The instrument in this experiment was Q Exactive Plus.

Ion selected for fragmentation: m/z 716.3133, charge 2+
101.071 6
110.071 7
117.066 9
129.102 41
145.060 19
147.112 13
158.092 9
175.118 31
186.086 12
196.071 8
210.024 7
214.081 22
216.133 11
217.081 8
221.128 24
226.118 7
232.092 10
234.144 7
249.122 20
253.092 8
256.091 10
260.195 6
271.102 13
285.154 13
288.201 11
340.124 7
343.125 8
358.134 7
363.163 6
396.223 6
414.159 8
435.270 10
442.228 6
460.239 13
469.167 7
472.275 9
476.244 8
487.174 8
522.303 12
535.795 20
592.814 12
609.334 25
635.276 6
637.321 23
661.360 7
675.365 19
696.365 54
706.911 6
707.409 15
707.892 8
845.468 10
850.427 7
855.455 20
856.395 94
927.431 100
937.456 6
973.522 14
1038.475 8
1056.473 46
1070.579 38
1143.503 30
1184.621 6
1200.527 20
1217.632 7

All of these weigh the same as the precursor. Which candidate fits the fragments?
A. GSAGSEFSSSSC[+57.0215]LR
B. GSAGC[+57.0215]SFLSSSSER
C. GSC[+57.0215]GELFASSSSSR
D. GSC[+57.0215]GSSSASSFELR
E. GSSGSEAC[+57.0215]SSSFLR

E, GSSGSEAC[+57.0215]SSSFLR. The b and y ion matches total 3 for A, 2 for B, 2 for C, 3 for D and 13 for E.

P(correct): 0.99
Labelled peaks:
a2: 117.066
b2: 145.060
y1-NH3: 158.092
y1: 175.118
b3-H2O: 214.081
int(SE): 217.081
b3: 232.092
b4-H2O: 271.102
y2: 288.201
b5-H2O: 358.134
y3: 435.270
b6-H2O: 487.174
y4: 522.303
y5: 609.334
y12-H2O(2+): 635.276
y6: 696.365
y7: 856.395
y8: 927.431
y9: 1056.473
y10: 1143.503
y11: 1200.527